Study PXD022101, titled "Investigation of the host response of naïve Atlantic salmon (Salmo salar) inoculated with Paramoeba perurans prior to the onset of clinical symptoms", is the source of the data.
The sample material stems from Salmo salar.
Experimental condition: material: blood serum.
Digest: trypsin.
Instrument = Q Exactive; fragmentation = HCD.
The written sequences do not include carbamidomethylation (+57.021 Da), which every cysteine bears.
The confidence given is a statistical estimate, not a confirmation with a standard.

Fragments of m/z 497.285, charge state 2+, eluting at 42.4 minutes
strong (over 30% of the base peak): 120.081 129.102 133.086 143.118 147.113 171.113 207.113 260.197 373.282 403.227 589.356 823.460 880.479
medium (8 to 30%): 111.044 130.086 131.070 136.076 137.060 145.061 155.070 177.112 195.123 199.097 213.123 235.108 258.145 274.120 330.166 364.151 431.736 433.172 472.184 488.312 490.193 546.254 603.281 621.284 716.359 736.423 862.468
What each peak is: [(147.113, "y1 +K"), (260.197, "y2 +L"), (373.282, "y3 +L"), (488.312, "y4 +D"), (589.356, "y5 +T"), (736.423, "y6 +F"), (823.460, "y7 +S"), (880.479, "y8 +G"), (171.113, "b2 +LG"), (258.145, "b3 +S"), (621.284, "b6 +FTD"), (129.102, "y1-18"), (130.086, "y1-17"), (403.227, "y7-18^2"), (862.468, "y8-18"), (431.736, "y8-18^2"), (603.281, "b6-18"), (716.359, "b7-18"), (143.118, "a2"), (145.061, "internal-GS"), (207.113, "internal-SF-28"), (235.108, "internal-SF"), (330.166, "internal-TDL"), (364.151, "internal-FTD"), (120.081, "imm. F")]
Possible sequences: {"LGSFTDLLK": 0.99}
Mods: none; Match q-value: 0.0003; Precursor neutral mass: 992.555 Da; Order not shown by the fragments: none